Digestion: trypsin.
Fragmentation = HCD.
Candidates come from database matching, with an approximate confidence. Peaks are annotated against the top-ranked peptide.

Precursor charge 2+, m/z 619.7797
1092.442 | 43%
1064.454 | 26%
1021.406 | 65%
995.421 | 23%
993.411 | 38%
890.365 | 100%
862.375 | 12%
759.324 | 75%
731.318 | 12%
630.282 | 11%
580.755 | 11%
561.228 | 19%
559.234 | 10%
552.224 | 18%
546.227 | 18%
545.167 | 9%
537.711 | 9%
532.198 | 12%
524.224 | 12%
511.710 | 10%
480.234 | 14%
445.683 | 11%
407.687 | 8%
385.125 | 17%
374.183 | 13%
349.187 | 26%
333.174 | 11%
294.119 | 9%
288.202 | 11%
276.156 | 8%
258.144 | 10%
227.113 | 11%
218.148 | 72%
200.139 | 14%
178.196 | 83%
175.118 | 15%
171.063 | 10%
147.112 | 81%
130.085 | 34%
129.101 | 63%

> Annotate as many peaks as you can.
147.11 → y1
218.15 → y2
349.19 → y3
480.23 → y4
995.42 → y8
630.28 → b5
759.32 → b6
890.37 → b7
445.68 → b7++
1021.41 → b8
1092.44 → b9
129.10 → y1-H2O
130.09 → y1-NH3
200.14 → y2-H2O
227.11 → b2-NH3
537.71 → b9-H2O++
862.38 → a7
993.41 → a8

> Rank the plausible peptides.
SRQEEEMMAK
Match confidence: 0.99

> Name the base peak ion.
The ion b7 gives the peak at m/z 890.365; it corresponds to the first 7 residues (SRQEEEM), charge 1+.

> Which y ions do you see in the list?
y1, y2, y3, y4 and y8.

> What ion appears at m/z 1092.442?
The identity of the m/z 1092.442 peak is b9: the first 9 residues (SRQEEEMMA), charge 1+.

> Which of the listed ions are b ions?
b5, b6, b7, b8 and b9.